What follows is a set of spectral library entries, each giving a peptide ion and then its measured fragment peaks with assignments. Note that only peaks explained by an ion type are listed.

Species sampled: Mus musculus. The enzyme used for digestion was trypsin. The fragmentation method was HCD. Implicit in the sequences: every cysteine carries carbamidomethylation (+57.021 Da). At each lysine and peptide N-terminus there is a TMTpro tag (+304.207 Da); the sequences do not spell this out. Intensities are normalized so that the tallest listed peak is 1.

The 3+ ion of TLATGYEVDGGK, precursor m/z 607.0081
136.08=1.00(imm(Y)) 187.11=0.03(internal VD-CO) 193.10=0.15(internal GY-CO) 215.10=0.05(internal VD) 221.09=0.06(internal GY) 265.12=0.02(internal YE-CO) 293.11=0.12(internal YE) 305.21=0.05(cleaved tag)
322.14=0.03(internal TGY) 350.13=0.04(internal GYE) 406.26=0.07(b1) 451.18=0.04(internal TGYE) 451.32=0.17(y1) 508.34=0.23(y2) 519.35=0.16(b2) 565.36=0.64(y3)
590.38=0.31(b3) 662.38=0.10(y4-H2O) 673.42=0.03(b4-H2O) 680.39=0.83(y4) 691.43=0.24(b4) 730.44=0.11(b5-H2O) 748.45=0.97(b5) 761.45=0.04(y5-H2O)
779.46=0.20(y5) 883.52=0.09(a6) 890.49=0.04(y6-H2O) 908.50=0.04(y6) 911.52=0.31(b6) 1012.56=0.05(a7) 1040.56=0.47(b7)
Confidence in the match: secure, 99%

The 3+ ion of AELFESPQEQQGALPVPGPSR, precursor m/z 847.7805
120.08=0.13(imm(F)) 155.08=0.03(internal PG) 169.13=0.08(internal PV-CO) 175.12=0.07(y1) 186.09=0.03(internal QG) 197.13=0.03(internal PV) 226.12=0.22(internal PQ) 240.10=0.10(internal QE-H2O)
257.12=0.07(internal QQ) 258.11=0.04(internal QE) 305.21=0.05(cleaved tag) 313.15=0.03(internal SPQ) 342.18=0.03(y3-NH3) 355.16=0.14(internal PQE) 359.20=0.03(y3) 376.25=0.09(b1)
416.23=0.04(y4) 442.19=0.04(internal ESPQ) 483.22=0.10(internal PQEQ) 496.25=0.11(y5-NH3) 505.29=0.16(b2) 513.28=1.00(y5) 611.28=0.07(internal PQEQQ) 618.38=0.26(b3)
709.40=0.88(y7) 737.45=0.04(a4) 765.45=0.31(b4) 822.48=0.20(y8) 866.49=0.03(a5) 893.52=0.10(y9) 894.49=0.45(b5) 950.54=0.43(y10)
953.53=0.04(a6) 963.51=0.17(b6-H2O) 981.52=0.73(b6) 1061.57=0.05(y11-NH3) 1078.60=0.16(y11) 1206.64=0.16(b8) 1335.68=0.15(b9) 1463.73=0.07(b10)
Confidence in the match: secure, 99%